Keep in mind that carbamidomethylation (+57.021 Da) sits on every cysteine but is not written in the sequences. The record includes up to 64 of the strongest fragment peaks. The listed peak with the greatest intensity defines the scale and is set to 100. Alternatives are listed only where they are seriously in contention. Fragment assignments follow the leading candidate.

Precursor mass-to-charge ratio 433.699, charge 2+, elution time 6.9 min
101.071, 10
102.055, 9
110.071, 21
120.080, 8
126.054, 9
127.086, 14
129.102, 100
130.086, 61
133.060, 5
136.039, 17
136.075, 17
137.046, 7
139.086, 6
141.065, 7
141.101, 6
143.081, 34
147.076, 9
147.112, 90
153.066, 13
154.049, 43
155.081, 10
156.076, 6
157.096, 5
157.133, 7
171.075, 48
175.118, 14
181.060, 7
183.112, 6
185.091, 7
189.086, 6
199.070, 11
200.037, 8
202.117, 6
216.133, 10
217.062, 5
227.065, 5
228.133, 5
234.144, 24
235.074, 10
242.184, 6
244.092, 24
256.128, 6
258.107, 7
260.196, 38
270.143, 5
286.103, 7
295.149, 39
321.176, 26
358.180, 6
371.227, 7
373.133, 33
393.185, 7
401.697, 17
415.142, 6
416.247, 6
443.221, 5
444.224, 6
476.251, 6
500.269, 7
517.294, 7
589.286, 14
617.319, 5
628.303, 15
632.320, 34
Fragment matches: y1+ at 147.112, y2+ at 260.196, y4+ at 517.294, y5+ at 632.320, b2+ at 235.074, y1-H2O+ at 129.102, y1-NH3+ at 130.086, y2-H2O+ at 242.184, y3-H2O+ at 371.227, y4-NH3+ at 500.269, b2-CH4SO+ at 171.075, b2-H2O+ at 217.062, b3-CH4SO+ at 286.103, parent-CH4SO++ at 401.697, internal-DQE at 373.133, Imm-Q at 101.071, Imm-E at 102.055
Proposed sequence: SM(+15.99)DQEIK - near certain
Calculated monoisotopic mass: 865.3851 Da | Matched intensity: 48% | Cleavages seen: 4 of 6 | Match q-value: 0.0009

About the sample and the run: For digestion, trypsin was used. Note that the data were acquired on Q Exactive with HCD fragmentation.